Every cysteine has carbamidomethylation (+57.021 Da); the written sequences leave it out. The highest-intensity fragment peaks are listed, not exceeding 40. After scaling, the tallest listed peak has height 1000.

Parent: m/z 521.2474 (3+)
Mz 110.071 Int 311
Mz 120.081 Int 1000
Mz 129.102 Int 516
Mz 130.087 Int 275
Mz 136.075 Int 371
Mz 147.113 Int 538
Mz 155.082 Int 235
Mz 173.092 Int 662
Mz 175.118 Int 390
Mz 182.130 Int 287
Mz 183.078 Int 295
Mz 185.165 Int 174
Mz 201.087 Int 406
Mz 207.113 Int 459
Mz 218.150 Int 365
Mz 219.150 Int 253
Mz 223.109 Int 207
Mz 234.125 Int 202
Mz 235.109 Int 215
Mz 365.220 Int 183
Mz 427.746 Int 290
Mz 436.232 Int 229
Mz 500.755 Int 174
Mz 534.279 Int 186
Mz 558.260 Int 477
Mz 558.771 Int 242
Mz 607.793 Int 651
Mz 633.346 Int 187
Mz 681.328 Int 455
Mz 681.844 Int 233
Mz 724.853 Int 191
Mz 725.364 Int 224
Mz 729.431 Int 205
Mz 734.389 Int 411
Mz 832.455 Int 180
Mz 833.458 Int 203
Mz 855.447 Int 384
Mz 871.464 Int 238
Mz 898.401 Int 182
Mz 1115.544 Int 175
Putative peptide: (ac)-ASFVDEHTVCGVAK
How sure: high
Other possibilities: -
Mass error: -2.5 ppm
Cleavages seen: 11 of 13
Precursor neutral mass: 1560.720 Da
Residues the ladder does not order: C10-V12
Matched peaks: [(110.071, "imm(H)"), (120.081, "imm(F)"), (129.102, "y1-H2O"), (130.087, "y1-NH3"), (147.113, "y1"), (173.092, "a2"), (183.078, "b2-H2O"), (201.087, "b2"), (207.113, "internal SF-CO"), (218.150, "y2"), (235.109, "internal SF"), (436.232, "y8²⁺"), (500.755, "y9²⁺"), (534.279, "y5"), (558.260, "y10²⁺"), (607.793, "y11²⁺"), (633.346, "y6"), (681.328, "y12²⁺"), (724.853, "y13²⁺"), (734.389, "y7")]

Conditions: The specimen is from Homo sapiens. Digested with trypsin. Peptide fragmentation: HCD.